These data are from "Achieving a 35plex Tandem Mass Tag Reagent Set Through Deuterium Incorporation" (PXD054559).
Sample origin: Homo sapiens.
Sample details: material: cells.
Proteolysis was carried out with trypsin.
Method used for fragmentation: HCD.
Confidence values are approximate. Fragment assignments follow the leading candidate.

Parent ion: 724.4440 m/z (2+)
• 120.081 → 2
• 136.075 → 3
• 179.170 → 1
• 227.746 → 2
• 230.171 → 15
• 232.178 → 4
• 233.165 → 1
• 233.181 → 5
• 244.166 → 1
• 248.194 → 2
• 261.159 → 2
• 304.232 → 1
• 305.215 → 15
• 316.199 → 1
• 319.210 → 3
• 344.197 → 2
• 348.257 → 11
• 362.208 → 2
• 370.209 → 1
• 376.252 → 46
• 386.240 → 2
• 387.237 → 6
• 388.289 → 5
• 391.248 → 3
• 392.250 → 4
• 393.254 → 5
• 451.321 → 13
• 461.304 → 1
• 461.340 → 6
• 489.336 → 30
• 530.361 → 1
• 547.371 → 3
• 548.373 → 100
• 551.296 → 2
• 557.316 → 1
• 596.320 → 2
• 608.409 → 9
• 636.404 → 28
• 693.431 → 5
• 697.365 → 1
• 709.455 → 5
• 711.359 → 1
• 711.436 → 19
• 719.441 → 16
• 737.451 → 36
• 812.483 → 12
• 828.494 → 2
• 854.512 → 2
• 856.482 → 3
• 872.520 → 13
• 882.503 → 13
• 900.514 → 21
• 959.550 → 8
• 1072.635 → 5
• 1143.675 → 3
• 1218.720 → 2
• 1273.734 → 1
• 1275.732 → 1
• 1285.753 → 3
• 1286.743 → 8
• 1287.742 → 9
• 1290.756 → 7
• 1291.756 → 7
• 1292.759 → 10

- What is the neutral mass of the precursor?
  1446.873 Da = 2 × (m/z − 1.00728).

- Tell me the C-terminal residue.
  Lysine, i.e. K.

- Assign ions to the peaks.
  451.321 = y1; 548.373 = y2; 711.436 = y3; 812.483 = y4; 959.550 = y5; 1072.635 = y6; 376.252 = b1; 489.336 = b2; 636.404 = b3; 737.451 = b4; 900.514 = b5; 530.361 = y2-H2O; 719.441 = b4-H2O; 882.503 = b5-H2O; 348.257 = a1; 461.340 = a2; 608.409 = a3; 709.455 = a4; 872.520 = a5; 233.165 = internal LF-CO; 261.159 = internal LF; 344.197 = internal LFT-H2O; 362.208 = internal LFT; 120.081 = immonium F; 136.075 = immonium Y; 305.215 = whole tag

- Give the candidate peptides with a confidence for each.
  1) [TMTpro]-ALFTYPK[TMTpro] (secure, 99%)

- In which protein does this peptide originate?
  Anaphase-promoting complex subunit 16 (ANAPC16, Q96DE5), residues 34 to 40.

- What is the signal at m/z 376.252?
  The identity of the m/z 376.252 peak is b1: the first residue (A), charge 1+.

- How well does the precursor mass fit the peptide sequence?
  With a calculated m/z of 724.4439, the error comes to +0.2 ppm.